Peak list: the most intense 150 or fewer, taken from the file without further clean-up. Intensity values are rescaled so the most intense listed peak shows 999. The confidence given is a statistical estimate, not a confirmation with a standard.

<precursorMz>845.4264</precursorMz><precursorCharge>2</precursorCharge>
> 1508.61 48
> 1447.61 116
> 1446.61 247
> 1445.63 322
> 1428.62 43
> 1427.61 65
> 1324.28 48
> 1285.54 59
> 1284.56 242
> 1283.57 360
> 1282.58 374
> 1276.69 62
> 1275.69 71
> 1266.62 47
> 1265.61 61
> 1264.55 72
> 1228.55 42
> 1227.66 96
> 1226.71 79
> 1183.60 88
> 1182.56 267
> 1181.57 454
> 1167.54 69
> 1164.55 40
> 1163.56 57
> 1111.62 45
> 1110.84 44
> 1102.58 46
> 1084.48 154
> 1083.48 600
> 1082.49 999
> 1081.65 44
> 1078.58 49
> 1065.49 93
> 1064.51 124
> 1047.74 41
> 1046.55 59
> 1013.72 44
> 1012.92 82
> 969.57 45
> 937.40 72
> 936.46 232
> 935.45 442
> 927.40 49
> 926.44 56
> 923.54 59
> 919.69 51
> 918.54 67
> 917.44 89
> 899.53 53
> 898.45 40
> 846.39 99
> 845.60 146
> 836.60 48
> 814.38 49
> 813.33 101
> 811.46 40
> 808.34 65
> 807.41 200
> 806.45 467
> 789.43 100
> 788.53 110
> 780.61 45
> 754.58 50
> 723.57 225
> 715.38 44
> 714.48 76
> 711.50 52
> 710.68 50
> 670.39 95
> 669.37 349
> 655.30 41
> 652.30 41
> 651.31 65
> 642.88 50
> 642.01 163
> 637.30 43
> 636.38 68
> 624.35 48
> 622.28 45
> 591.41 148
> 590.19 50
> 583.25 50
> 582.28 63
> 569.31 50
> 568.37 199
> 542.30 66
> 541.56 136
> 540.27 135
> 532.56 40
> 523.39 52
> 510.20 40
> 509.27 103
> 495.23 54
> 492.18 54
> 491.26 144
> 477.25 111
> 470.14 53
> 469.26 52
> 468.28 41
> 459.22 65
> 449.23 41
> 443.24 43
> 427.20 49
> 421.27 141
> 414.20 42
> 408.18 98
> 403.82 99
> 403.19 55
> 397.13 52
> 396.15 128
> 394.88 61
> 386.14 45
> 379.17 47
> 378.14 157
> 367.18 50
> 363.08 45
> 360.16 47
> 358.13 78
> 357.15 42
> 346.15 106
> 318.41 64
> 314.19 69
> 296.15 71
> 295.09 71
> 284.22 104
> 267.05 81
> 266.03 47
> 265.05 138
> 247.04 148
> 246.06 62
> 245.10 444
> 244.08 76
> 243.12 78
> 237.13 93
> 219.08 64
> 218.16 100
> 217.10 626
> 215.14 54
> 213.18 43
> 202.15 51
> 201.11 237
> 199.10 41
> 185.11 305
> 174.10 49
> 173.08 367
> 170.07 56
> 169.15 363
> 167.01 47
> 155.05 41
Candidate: IMYTVFEHTFHVR(+10)
Confidence: 99%
Error: +0.6 ppm
Organism: Homo sapiens
Residues the ladder does not order: I1-M2
Ions assigned: 185.11 -> y1, 284.22 -> y2, 421.27 -> y3, 568.37 -> y4, 669.37 -> y5, 806.45 -> y6, 403.82 -> y6++, 935.45 -> y7, 1082.49 -> y8, 1181.57 -> y9, 591.41 -> y9++, 1282.58 -> y10, 642.01 -> y10++, 1445.63 -> y11, 723.57 -> y11++, 245.10 -> b2, 408.18 -> b3, 509.27 -> b4, 267.05 -> y2-NH3, 403.19 -> y3-H2O, 651.31 -> y5-H2O, 917.44 -> y7-H2O, 1064.51 -> y8-H2O, 1163.56 -> y9-H2O, 491.26 -> b4-H2O, 590.19 -> b5-H2O, 217.10 -> a2, 492.18 -> b4-H2O isotope, 510.20 -> b4 isotope, 569.31 -> y4 isotope, 670.39 -> y5 isotope, 807.41 -> y6 isotope, 918.54 -> y7-H2O isotope, 936.46 -> y7 isotope, 1083.48 -> y8 isotope, 1182.56 -> y9 isotope, 1283.57 -> y10 isotope, 1446.61 -> y11 isotope

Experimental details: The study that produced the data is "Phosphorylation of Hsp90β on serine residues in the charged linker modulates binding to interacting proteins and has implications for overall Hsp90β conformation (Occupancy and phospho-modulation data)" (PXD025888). The sample was sourced from Homo sapiens. Data were collected on Orbitrap Fusion. MS2 resolution: low (0.5 m/z tolerance).